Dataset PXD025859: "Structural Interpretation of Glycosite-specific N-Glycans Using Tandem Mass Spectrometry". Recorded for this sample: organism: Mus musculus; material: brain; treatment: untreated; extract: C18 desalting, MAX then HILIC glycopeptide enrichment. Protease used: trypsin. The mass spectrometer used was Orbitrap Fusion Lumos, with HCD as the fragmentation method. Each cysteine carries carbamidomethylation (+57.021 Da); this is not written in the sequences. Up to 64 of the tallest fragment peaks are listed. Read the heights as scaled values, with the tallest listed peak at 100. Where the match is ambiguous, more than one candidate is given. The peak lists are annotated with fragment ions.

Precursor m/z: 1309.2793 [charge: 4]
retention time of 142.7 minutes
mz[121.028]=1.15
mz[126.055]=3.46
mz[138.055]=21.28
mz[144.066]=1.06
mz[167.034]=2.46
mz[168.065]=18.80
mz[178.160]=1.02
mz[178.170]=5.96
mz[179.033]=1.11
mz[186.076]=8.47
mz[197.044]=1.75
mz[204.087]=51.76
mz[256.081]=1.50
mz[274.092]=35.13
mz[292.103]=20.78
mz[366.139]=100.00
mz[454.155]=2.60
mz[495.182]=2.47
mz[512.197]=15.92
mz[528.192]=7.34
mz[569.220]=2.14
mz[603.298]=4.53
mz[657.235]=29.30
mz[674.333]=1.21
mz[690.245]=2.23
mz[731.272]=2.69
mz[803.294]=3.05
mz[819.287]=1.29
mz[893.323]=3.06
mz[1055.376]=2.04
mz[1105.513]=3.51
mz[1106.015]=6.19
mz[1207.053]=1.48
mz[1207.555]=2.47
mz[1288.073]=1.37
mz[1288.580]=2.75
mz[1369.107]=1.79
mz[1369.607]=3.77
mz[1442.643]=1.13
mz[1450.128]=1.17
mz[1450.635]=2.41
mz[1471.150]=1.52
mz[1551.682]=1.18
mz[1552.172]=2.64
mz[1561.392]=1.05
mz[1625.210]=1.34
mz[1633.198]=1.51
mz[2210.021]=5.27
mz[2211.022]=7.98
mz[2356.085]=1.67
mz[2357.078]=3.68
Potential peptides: unknown
Precursor neutral mass: 5233.088 Da